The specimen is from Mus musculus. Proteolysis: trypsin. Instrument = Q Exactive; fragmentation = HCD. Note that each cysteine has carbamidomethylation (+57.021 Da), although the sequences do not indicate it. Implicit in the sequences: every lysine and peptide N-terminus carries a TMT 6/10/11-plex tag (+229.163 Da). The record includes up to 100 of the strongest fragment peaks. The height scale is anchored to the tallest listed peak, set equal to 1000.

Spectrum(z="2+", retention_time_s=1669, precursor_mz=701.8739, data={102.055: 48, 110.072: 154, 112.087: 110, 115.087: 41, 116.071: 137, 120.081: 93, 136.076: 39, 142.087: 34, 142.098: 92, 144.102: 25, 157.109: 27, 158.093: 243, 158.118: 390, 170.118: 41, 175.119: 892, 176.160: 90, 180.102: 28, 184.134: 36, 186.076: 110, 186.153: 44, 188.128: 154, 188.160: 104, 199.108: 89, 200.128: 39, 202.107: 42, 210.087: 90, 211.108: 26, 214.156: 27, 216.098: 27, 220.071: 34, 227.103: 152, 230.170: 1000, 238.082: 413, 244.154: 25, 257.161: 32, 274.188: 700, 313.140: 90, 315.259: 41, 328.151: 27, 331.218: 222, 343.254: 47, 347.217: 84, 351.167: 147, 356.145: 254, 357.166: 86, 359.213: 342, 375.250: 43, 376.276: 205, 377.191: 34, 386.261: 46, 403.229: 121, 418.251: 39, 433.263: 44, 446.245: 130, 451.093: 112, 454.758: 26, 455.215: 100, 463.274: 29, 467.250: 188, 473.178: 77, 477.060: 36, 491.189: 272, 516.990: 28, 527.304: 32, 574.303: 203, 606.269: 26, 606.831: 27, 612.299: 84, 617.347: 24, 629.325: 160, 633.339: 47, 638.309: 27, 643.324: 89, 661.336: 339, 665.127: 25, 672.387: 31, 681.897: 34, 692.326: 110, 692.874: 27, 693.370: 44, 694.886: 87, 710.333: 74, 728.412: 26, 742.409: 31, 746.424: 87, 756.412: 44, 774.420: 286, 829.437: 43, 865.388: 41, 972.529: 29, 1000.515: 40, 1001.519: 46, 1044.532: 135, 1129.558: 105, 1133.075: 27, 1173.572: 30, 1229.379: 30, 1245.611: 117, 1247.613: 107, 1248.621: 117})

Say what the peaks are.
175.119,y1 +R
274.188,y2 +V
403.229,y3 +E
629.325,y5 +PE
742.409,y6 +L
829.437,y7 +S
1044.532,y9 +SQ
359.213,b1 +E
446.245,b2 +S
574.303,b3 +Q
661.336,b4 +S
774.420,b5 +L
1000.515,b7 +PE
1129.558,b8 +E
157.109,y1-H2O
158.093,y1-NH3
257.161,y2-NH3
612.299,y5-NH3
643.324,b4-H2O
756.412,b5-H2O
331.218,a1
418.251,a2
633.339,a4
746.424,a5
692.874,p-H2O++
356.145,int. PEE
455.215,int. PEEV
102.055,Imm-E
112.087,Imm-R-NH3
230.170,cleaved tag
693.370,p-H2O++ 13C
1001.519,b7 13C

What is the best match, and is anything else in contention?
ESQSLPEEVR
Probability: 0.99